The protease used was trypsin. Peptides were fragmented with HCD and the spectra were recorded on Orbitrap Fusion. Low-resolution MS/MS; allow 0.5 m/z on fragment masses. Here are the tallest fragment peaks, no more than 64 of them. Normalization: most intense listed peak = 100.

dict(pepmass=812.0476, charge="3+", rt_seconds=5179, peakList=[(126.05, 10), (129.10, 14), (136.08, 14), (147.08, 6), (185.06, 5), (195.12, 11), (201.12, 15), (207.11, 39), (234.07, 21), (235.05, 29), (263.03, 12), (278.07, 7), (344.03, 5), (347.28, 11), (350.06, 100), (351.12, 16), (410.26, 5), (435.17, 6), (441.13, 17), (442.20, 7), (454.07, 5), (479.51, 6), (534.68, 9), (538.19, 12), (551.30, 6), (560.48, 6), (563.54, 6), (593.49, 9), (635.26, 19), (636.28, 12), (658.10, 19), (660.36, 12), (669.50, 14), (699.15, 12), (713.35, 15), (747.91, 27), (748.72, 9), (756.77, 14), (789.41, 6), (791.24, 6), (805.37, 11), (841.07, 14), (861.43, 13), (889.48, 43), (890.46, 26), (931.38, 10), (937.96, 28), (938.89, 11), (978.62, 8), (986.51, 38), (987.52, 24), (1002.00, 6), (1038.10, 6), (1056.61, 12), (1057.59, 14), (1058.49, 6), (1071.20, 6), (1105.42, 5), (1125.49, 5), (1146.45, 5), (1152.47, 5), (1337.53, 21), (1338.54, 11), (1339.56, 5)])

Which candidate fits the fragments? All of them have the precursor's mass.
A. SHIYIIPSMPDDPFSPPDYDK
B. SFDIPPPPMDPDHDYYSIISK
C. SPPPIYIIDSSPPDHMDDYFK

Candidate B, SFDIPPPPMDPDHDYYSIISK.

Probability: 0.99
Peak assignments: 147.08 = y1 +K, 234.07 = y2 +S, 347.28 = y3 +I, 1125.49 = y9, 563.54 = y9(2+), 1337.53 = y11 +PD, 669.50 = y11(2+), 841.07 = y14(2+) +PMD, 889.48 = y15(2+) +P, 593.49 = y15(3+), 937.96 = y16(2+) +P, 986.51 = y17(2+) +P, 658.10 = y17(3+), 235.05 = b2 +SF, 350.06 = b3 +D, 129.10 = y1-18, 660.36 = y11-18(2+), 207.11 = a2, 435.17 = a4, 136.08 = immonium Y, 351.12 = b3 M+1, 1338.54 = y11 M+1